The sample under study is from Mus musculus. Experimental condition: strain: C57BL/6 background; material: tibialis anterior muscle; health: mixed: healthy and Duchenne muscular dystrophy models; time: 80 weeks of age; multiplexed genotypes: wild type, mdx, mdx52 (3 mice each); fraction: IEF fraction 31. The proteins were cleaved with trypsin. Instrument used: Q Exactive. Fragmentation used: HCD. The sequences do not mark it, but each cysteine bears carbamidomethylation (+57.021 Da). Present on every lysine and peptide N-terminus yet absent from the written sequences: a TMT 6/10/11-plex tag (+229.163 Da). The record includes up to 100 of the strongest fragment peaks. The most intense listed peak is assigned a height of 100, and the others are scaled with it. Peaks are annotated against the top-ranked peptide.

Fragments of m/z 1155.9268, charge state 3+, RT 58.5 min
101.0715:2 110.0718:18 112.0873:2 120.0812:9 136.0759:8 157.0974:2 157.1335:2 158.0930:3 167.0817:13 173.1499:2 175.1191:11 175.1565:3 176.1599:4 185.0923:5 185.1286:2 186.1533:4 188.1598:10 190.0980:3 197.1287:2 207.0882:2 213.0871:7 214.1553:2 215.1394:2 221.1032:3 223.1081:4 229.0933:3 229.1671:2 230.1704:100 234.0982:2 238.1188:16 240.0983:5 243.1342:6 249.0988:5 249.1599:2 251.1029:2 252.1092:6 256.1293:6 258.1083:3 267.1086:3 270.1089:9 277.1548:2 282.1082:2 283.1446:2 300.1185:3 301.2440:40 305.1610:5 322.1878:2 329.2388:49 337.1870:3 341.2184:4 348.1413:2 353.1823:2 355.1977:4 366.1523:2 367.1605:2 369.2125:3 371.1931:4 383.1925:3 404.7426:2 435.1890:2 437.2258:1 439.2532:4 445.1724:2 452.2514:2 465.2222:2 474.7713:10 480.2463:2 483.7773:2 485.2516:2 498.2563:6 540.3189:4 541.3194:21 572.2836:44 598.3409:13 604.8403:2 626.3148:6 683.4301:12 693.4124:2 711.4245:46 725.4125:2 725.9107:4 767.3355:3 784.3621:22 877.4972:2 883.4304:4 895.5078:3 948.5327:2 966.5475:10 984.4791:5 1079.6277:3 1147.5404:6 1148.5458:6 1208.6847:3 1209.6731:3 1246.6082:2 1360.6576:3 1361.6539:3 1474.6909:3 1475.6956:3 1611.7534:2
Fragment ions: 101.0715 [imm Q], 110.0718 [imm H], 112.0873 [imm R-NH3], 120.0812 [imm F], 136.0759 [imm Y], 157.0974 [internal PS-CO], 157.1335 [internal AL-CO], 158.0930 [y1-NH3], 167.0817 [internal PS-H2O], 175.1191 [y1], 185.0923 [internal PS], 185.1286 [internal AL], 197.1287 [internal VP], 213.0871 [internal PD], 215.1394 [internal LE-CO], 223.1081 [internal SY-CO], 229.0933 [internal NN], 230.1704 [tag ion], 238.1188 [internal PSA-H2O], 240.0983 [internal EQ-H2O], 243.1342 [internal LE], 249.0988 [internal EH-H2O], 249.1599 [internal LY-CO], 251.1029 [internal SY], 252.1092 [internal HN], 256.1293 [internal PSA], 258.1083 [internal EQ], 267.1086 [internal EH], 270.1089 [internal PDG], 277.1548 [internal LY], 282.1082 [internal PDS-H2O], 300.1185 [internal PDS], 301.2440 [a1], 305.1610 [y2-NH3], 322.1878 [y2], 329.2388 [b1], 353.1823 [internal LEQ-H2O], 355.1977 [internal GLPS], 366.1523 [internal HNN], 369.2125 [internal LPSA], 371.1931 [internal LEQ], 383.1925 [internal PDGL], 465.2222 [internal HNNV], 480.2463 [internal PDGLP], 485.2516 [y3], 498.2563 [internal PSALE], 541.3194 [b3], 572.2836 [y4], 598.3409 [b4], 626.3148 [internal PSALEQ], 683.4301 [a5], 693.4124 [b5-H2O], 711.4245 [b5], 767.3355 [y6-NH3], 784.3621 [y6], 877.4972 [b7-H2O], 883.4304 [y7], 895.5078 [b7], 948.5327 [b8-H2O], 966.5475 [b8], 984.4791 [y8], 1079.6277 [b9], 1147.5404 [y9], 1148.5458 [y9+i], 1246.6082 [y10], 1360.6576 [y11], 1361.6539 [y11+i], 1474.6909 [y12], 1475.6956 [y12+i], 1611.7534 [y13]
Sequence: VPDGLPSALEQLYLEHNNVYTVPDSYFR
Probability: 0.99
Calculated monoisotopic mass: 3464.7455 Da
Intensity explained: 87%
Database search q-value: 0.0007
From protein: Fibromodulin (Fmod, P50608)
Neutral mass: 3464.759 Da
Residues whose order the peaks leave open: P2-D3, P6-S7, E10-E15, P23-D24